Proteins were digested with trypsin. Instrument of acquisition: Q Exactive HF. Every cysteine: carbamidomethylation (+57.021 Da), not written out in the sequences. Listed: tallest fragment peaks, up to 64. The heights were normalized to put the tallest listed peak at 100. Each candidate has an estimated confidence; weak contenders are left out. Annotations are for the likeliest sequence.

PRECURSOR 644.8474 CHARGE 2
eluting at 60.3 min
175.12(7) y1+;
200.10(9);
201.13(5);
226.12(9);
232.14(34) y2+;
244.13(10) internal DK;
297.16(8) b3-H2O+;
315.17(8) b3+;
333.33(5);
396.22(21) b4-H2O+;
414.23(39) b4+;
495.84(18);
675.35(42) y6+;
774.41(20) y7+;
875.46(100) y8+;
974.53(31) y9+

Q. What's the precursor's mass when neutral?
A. M = (m/z − 1.00728) × 2 = 1287.680 Da.

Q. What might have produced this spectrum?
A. ADKVTVTLNDGR
Match confidence: 0.99

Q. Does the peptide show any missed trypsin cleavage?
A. 1 (after K3).